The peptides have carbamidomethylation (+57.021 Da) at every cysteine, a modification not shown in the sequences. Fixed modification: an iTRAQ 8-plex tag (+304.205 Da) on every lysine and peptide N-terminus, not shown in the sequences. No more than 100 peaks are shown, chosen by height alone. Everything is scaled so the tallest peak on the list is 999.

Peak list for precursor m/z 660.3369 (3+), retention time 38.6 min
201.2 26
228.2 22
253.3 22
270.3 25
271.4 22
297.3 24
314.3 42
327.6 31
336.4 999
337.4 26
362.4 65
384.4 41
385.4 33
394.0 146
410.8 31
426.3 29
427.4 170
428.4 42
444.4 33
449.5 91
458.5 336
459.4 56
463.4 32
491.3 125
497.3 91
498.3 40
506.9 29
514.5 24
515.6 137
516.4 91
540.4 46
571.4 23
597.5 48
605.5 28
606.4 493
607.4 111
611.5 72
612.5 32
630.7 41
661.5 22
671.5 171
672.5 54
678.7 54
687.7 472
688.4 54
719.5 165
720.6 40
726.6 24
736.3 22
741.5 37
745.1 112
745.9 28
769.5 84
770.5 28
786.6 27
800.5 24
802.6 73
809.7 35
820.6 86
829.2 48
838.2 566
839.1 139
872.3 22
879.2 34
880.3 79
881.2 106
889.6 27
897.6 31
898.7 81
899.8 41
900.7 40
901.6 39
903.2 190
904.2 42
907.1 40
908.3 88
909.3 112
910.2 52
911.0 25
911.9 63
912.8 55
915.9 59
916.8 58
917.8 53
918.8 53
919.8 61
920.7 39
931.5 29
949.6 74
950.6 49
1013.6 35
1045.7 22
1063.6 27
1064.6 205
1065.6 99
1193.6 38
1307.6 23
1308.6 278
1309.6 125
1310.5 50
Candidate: GEDLTEDEDGGIIRR, almost certain, 99%
PTMs: only the fixed ones; Formula: C74[13C]7H135N24[15N]O32; Monoisotopic mass: 1977.9910 Da; Precursor mass error: -1.1 ppm; Explained intensity: 60%; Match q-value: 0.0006; Protein match: Peptidyl-prolyl cis-trans isomerase FKBP4 (Fkbp4, Q9QVC8); Observed mass: 1977.989 Da; Order not shown by the fragments: G10-I12, I13-R14
Identified fragments: 336.4 y6^2, 362.4 b1, 394.0 y7^2, 427.4 y3-NH3, 428.4 y3-NH3 13C, 444.4 y3, 449.5 y8-H2O^2, 458.5 y8^2, 463.4 a2, 491.3 b2, 497.3 y13^3, 515.6 y9^2, 606.4 b3, 607.4 b3 13C, 671.5 y6, 672.5 y6 13C, 687.7 y12^2, 719.5 b4, 720.6 b4 13C, 745.1 y13^2, 769.5 y7-NH3, 770.5 y7-NH3 13C, 786.6 y7, 820.6 b5, 903.2 b14^2, 931.5 b6-H2O, 949.6 b6, 950.6 b6 13C, 1064.6 b7, 1065.6 b7 13C, 1193.6 b8, 1308.6 b9, 1309.6 b9 13C

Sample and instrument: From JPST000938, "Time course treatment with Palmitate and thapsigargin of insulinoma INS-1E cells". Derived from Rattus rattus. Enzymatic digestion was performed using trypsin. Run on LTQ Orbitrap Velos, fragmented with CID. The fragment scans are low resolution (about ±0.5 m/z).